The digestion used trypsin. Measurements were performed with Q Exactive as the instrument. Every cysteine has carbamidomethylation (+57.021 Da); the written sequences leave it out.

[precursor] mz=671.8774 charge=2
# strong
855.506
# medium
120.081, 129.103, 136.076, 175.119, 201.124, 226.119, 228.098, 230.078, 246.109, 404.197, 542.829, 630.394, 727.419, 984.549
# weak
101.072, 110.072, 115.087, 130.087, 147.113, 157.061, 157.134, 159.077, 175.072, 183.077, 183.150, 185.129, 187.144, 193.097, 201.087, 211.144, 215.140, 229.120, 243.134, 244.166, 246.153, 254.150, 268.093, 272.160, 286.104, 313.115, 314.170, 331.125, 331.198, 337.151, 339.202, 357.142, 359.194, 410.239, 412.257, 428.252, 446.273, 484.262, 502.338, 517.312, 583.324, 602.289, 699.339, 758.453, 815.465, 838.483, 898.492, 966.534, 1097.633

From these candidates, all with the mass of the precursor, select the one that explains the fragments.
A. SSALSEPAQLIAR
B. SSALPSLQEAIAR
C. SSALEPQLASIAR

C. Count the b and y ions that match: 7 for A, 7 for B and 13 for C.

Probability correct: 90%
Peaks accounted for: 855.506 y_8 | 228.098 b_3-H2O | 246.109 b_3 | 984.549 y_9 | 175.119 y_1 | 630.394 y_6 | 201.124 int. SI | 226.119 int. PQ | 157.061 b_2-H2O | 185.129 int. AL | 517.312 y_5 | 157.134 int. AL-CO | 446.273 y_4 | 428.252 y_8++ | 243.134 int. LE | 359.194 b_4 | 758.453 y_7 | 331.198 a_4 | 339.202 int. PQL | 215.140 int. LE-CO | 838.483 y_8-NH3 | 1097.633 y_10 | 314.170 int. ALE | 175.072 b_2 | 966.534 y_9-H2O | 254.150 int. SAL-H2O | 410.239 int. PQLA | 272.160 int. SAL | 484.262 y_9-NH3++ | 246.153 y_2 | 101.072 Imm-Q | 159.077 int. SA